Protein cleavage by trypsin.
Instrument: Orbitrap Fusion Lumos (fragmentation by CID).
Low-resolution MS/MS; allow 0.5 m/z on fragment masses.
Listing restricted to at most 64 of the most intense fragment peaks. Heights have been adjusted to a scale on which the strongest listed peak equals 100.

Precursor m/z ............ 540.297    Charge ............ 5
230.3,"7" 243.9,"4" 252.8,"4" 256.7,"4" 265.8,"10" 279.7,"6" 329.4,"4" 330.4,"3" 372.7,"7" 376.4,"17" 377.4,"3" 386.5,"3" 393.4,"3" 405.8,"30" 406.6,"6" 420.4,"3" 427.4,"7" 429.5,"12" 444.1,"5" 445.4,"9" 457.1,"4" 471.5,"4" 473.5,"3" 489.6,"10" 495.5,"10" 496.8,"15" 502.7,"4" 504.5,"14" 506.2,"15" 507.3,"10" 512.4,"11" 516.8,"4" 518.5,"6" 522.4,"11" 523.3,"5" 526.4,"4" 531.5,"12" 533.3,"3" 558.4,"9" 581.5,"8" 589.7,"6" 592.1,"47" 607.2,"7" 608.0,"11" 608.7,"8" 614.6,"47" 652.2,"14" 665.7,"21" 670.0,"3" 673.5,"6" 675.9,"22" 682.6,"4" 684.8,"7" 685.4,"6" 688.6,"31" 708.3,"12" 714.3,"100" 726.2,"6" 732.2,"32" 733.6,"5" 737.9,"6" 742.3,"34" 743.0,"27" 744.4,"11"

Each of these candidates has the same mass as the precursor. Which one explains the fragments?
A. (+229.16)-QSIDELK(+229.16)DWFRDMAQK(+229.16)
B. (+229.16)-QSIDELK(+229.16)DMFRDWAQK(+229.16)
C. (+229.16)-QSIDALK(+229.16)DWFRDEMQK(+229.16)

(+229.16)-QSIDALK(+229.16)DWFRDEMQK(+229.16), labeled C. Matching the b and y ions to the spectrum gives 11 for A, 12 for B and 22 for C.

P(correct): 99%
Interpreted peaks:
ion	m/z
y1	376.4
y1 13C	377.4
b2	445.4
y9 3+	495.5
y2	504.5
b3	558.4
y7 2+	592.1
b7 2+	608.0
y10 3+	614.6
y11 3+	652.2
b8 2+	665.7
b4	673.5
y12 3+ or y8-H2O 2+	675.9
b13 3+	688.6
y13 3+	714.3
b14 3+	732.2
y9 2+	742.3
b5	744.4